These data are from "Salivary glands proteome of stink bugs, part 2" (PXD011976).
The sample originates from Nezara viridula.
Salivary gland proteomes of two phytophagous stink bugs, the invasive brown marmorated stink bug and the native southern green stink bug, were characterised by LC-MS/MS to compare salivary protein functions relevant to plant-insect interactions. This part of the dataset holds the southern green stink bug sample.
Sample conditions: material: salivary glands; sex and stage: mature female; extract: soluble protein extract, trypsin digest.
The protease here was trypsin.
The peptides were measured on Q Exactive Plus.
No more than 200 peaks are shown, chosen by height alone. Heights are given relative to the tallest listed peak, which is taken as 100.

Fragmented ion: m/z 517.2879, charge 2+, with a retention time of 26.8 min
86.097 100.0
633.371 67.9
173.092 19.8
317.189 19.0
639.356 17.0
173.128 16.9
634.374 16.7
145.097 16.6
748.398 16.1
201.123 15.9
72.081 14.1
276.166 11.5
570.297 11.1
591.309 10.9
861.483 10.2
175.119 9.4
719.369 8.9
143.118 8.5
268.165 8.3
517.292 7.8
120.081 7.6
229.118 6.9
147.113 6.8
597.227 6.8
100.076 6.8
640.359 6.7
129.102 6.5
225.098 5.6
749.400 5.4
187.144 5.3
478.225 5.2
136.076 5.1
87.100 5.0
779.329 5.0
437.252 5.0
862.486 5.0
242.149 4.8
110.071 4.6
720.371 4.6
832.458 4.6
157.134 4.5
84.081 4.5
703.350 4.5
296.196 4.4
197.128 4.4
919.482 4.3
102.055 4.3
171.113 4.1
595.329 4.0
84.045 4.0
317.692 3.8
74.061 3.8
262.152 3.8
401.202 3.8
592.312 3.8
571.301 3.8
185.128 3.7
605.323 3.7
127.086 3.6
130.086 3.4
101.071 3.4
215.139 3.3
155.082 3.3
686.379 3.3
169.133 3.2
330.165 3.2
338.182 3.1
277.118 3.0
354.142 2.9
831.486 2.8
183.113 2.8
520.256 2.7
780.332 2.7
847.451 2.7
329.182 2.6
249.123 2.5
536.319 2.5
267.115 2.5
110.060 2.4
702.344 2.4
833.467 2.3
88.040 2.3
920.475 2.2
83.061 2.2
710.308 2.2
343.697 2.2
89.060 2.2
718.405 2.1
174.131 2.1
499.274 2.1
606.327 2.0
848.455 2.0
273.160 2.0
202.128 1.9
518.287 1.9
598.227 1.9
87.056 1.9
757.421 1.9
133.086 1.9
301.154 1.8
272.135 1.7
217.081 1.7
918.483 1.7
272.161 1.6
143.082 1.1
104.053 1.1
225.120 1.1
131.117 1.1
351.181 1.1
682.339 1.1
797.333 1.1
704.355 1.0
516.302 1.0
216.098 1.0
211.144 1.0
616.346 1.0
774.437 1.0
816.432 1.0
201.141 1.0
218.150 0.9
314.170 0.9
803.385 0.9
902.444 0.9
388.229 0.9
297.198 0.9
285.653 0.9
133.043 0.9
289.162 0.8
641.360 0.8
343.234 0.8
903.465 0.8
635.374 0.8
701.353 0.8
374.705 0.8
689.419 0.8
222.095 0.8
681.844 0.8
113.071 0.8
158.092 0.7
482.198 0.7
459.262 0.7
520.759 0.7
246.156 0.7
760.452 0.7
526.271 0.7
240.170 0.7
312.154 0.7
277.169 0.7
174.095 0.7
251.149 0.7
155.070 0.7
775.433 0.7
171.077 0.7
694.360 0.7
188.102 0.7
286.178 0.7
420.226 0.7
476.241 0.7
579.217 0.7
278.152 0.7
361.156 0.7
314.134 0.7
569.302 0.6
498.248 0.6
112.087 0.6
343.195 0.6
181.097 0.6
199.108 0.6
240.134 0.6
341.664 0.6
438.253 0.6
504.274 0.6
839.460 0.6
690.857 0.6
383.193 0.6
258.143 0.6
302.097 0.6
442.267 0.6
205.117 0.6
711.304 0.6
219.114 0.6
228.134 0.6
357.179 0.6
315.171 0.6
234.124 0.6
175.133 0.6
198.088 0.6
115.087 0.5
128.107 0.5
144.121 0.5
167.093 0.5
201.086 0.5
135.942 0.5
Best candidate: ATLDPVVYR
Confidence: 99%
Mods: none; Formula: C47H76N12O14; Calculated monoisotopic mass: 1032.5604 Da; Error: +0.8 ppm; Share of listed intensity explained: 50%; Bond coverage: 7 of 8; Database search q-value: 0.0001; Protein's organism: Nezara viridula; Order taken from the database: A1-T2
Assigned peaks: 86.097 is L/I immonium; 633.371 is y5; 173.092 is b2; 317.189 is y5++; 634.374 is y5 isotope; 145.097 is a2; 748.398 is y6; 72.081 is V immonium; 861.483 is y7; 175.119 is y1; 268.165 is b3-H2O; 229.118 is int. LD; 749.400 is y6 isotope; 187.144 is int. TL-CO; 136.076 is Y immonium; 87.100 is L/I immonium isotope; 437.252 is y3; 862.486 is y7 isotope; 296.196 is int. PVV; 197.128 is int. PV; 317.692 is y5++ isotope; 74.061 is T immonium; 401.202 is b4; 215.139 is int. TL; 155.082 is b2-H2O; 169.133 is int. PV-CO; 330.165 is int. TLD; 338.182 is y2; 536.319 is y4; 88.040 is D immonium; 616.346 is y5-NH3; 297.198 is int. PVV isotope; 635.374 is y5 2nd isotope; 374.705 is y6++; 158.092 is y1-NH3; 459.262 is int. PVVY; 312.154 is int. DPV; 174.095 is b2 isotope; 286.178 is b3; 420.226 is y3-NH3; 112.087 is R-NH3 immonium; 438.253 is y3 isotope; 383.193 is b4-H2O
Likely interfering peptide: LSIQLSDTR (2+, m/z 516.79): 201.123 is b2; 276.166 is y2; 442.267 is b4; 478.225 is y4; 591.309 is y5; 719.369 is y6; 919.482 is y8